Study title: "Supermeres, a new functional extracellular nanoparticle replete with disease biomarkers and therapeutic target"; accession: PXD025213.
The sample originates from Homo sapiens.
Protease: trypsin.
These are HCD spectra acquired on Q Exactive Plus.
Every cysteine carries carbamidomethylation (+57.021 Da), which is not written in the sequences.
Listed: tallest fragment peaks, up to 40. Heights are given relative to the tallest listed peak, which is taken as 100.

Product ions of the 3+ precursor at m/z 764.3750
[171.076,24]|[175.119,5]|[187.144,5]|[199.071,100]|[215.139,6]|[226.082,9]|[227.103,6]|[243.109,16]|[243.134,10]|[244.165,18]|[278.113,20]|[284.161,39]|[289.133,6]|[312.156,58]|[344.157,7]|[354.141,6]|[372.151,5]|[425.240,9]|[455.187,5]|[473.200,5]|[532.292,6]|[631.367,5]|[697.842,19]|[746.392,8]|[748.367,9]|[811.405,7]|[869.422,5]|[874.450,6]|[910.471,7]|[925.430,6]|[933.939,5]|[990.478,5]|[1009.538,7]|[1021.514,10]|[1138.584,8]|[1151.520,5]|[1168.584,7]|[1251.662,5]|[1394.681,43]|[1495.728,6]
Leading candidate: (+26.02)-DGLLENQTPEFFQDVCKPK
Probability correct: 0.90
Lower-ranked matches: n/a
Theoretical neutral mass: 2290.0940 Da
Error: +4.0 ppm
Matched intensity: 84%
Bond coverage: 12 of 18
Protein: Fatty acid synthase (FASN, P49327)
Residues: 1977-1995
Labelled peaks:
* 171.076 = a2
* 199.071 = b2
* 215.139 = int(LE-CO)
* 227.103 = int(PE)
* 243.109 = int(NQ)
* 243.134 = int(LE)
* 244.165 = y2
* 284.161 = a3
* 289.133 = int(CK)
* 312.156 = b3
* 344.157 = int(NQT)
* 354.141 = int(ENQ-H2O)
* 372.151 = int(ENQ)
* 425.240 = b4
* 473.200 = int(ENQT)
* 532.292 = y4
* 697.842 = y11++
* 746.392 = y6
* 748.367 = y12++
* 869.422 = y14++
* 874.450 = y7
* 925.430 = y15-NH3++
* 933.939 = y15++
* 990.478 = y16++
* 1021.514 = y8
* 1168.584 = y9
* 1394.681 = y11
* 1495.728 = y12